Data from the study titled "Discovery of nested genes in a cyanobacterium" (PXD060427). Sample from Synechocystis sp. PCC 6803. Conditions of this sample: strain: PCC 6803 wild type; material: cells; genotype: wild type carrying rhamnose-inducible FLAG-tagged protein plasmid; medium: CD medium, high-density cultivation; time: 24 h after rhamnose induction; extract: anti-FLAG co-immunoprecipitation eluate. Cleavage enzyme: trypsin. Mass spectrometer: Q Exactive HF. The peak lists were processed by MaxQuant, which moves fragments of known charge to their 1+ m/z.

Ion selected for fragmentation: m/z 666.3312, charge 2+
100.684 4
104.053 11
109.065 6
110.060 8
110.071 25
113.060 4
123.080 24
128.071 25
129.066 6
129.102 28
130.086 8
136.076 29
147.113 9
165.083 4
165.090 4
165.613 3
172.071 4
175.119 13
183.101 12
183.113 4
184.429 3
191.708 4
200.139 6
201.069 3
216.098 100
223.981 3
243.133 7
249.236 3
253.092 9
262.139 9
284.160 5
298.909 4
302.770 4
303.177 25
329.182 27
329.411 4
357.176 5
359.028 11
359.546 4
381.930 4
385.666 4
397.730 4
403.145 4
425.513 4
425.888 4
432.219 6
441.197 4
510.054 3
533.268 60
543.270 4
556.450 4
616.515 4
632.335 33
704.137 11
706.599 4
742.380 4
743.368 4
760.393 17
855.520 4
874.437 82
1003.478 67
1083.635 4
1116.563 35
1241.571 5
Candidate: TNLENQVTEQR (0.99)
PTMs: none; Molecular formula: C53H90N18O22; Calculated mass: 1330.6477 Da; Mass error: +0.1 ppm; Intensity explained: 58%; Protein match: Sll1757 protein (sll1757, P73652); Precursor neutral mass: 1330.648 Da; Residues whose order the peaks leave open: T1-N2
Peaks accounted for:
175.119 y(1)
303.177 y(2)
432.219 y(3)
533.268 y(4)
632.335 y(5)
760.393 y(6)
874.437 y(7)
1003.478 y(8)
1116.563 y(9)
216.098 b(2)
329.182 b(3)
742.380 y(6)-H2O
743.368 y(6)-NH3
441.197 b(4)-NH3
243.133 LE internal
357.176 NLE internal